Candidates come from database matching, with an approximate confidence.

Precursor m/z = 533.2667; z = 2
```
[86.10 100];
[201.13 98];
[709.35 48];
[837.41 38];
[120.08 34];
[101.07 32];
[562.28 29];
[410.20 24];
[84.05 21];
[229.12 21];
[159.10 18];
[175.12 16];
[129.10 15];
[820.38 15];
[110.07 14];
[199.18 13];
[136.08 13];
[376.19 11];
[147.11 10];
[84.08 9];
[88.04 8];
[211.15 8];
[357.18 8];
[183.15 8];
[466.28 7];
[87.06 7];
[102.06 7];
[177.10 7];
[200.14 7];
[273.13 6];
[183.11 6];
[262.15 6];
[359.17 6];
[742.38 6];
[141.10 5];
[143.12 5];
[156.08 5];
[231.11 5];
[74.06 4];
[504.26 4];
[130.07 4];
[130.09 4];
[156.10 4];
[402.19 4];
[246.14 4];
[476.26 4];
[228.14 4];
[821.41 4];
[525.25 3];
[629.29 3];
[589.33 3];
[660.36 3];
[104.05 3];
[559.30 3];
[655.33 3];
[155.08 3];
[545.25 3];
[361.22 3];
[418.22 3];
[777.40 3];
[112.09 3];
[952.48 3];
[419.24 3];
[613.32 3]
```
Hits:
- DIQFWNSR | 99%
Modifications: none
Formula: C48H68N14O14
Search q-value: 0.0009
From protein: Putative lipid scramblase CLPTM1 (CLPTM1, O96005)
Position in protein: 378-385
Measured neutral mass: 1064.519 Da
Marked peaks: immonium Q-NH3 = 84.05 | immonium L/I = 86.10 | immonium N = 87.06 | a1+ = 88.04 | immonium Q = 101.07 | immonium R-NH3 = 112.09 | immonium F = 120.08 | immonium W = 159.10 | y1+ = 175.12 | a2+ = 201.13 | b2+ = 229.12 | y2+ = 262.15 | y4-NH3++ = 273.13 | b3+ = 357.18 | y3-NH3+ = 359.17 | y6-H2O++ = 410.20 | y4-NH3+ = 545.25 | y4+ = 562.28 | y5+ = 709.35 | y6-NH3+ = 820.38 | y6+ = 837.41

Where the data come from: In terms of species, the sample is from Homo sapiens. Proteins were cut into peptides with trypsin. Tandem mass spectra were obtained on Q Exactive by means of HCD fragmentation.